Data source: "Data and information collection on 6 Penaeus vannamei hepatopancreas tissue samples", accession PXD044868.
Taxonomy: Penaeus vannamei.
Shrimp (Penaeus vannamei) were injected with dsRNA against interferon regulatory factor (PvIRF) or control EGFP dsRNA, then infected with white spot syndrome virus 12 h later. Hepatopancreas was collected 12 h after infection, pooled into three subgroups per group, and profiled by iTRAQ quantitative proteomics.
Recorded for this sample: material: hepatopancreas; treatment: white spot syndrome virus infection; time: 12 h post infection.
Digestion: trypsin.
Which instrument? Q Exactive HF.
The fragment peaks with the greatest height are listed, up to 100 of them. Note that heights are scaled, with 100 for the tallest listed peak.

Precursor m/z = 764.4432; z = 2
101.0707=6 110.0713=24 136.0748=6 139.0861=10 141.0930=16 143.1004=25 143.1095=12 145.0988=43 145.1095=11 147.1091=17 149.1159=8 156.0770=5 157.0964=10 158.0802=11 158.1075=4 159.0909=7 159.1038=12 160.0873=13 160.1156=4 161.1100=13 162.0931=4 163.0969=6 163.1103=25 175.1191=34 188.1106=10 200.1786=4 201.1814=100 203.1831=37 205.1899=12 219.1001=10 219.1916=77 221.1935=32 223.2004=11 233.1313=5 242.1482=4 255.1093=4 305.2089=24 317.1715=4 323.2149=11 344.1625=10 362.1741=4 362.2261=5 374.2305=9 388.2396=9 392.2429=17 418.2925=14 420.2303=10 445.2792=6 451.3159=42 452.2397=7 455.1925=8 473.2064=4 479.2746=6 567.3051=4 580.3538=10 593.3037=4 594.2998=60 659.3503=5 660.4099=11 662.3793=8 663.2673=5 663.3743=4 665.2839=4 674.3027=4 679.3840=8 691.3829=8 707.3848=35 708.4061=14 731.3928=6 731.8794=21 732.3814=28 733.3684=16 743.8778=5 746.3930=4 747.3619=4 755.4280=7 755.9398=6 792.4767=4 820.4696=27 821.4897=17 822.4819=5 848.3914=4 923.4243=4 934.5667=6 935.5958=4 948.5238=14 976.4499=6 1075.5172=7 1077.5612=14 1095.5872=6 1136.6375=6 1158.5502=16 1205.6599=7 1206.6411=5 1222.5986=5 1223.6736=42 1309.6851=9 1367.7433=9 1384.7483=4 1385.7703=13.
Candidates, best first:
1) (+304.21)-SSDILQEK(+304.21) (confidence 0.99)
Chemical formula: C52[13C]14H114N16[15N]2O22; Mass error: -3.1 ppm; Share of listed intensity explained: 24%; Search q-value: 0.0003; Protein: Phosphotransferase (C7M84_004517, A0A423TKA2); Position in protein: 307-314; Protein's organism: Penaeus vannamei
What each peak is:
ion	m/z
immonium Q	101.07
whole tag	305.21
b1	392.24
y1	451.32
b2	479.27
y2	580.35
b3	594.30
a4	679.38
y3-NH3	691.38
b4	707.38
y3	708.41
parent-H2O 2+	755.43
a5	792.48
b5	820.47
y4	821.49
y5	934.57
b6	948.52
b7	1077.56
y7	1136.64